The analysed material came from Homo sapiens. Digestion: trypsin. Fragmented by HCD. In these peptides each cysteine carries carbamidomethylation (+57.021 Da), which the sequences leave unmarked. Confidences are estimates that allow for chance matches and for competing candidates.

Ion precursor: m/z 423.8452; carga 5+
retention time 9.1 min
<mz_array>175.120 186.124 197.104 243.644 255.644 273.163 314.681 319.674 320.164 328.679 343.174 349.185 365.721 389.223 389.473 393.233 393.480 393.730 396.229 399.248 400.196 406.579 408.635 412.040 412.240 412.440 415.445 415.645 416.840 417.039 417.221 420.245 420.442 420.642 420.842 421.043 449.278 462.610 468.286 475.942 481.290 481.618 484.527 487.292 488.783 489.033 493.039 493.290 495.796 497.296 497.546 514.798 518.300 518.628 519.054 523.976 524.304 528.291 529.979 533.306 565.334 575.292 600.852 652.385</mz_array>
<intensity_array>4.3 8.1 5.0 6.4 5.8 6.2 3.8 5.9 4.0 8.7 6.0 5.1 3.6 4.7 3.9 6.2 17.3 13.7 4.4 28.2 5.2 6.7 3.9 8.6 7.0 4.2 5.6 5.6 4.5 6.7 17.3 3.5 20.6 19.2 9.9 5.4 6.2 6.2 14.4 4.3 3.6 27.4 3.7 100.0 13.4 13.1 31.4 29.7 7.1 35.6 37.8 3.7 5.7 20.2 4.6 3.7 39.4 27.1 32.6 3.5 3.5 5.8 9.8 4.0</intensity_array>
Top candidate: (+42.01)-SGRGKQGGKARAKAKSRSSR (0.99)
Modifications: acetylation on the N-terminus
Intensity explained: 45%
Backbone bonds with an ion: 11 of 19
Observed mass: 2114.190 Da
Fragment assignments:
| m/z | ion |
|---|---|
| 175.120 | y1 |
| 255.644 | b5-H2O 2+ |
| 319.674 | b6-H2O 2+ |
| 320.164 | b6-NH3 2+ |
| 328.679 | b6 2+ |
| 343.174 | b3 |
| 349.185 | y3 |
| 396.229 | y7 2+ |
| 399.248 | int. GRGK |
| 400.196 | b4 |
| 406.579 | y11 3+ |
| 420.245 | parent-H2O 5+ |
| 420.442 | parent-NH3 5+ |
| 420.642 | parent-NH3 5+ 13C |
| 420.842 | parent-NH3 5+ 13C2 |
| 421.043 | parent-NH3 5+ 13C3 |
| 449.278 | y12 3+ |
| 468.286 | y13 3+ |
| 487.292 | y14 3+ |
| 495.796 | y9 2+ |
| 528.291 | b5 |
| 529.979 | y15 3+ |
| 565.334 | y10-NH3 2+ |
| 575.292 | y5-NH3 |
| 600.852 | y11-NH3 2+ |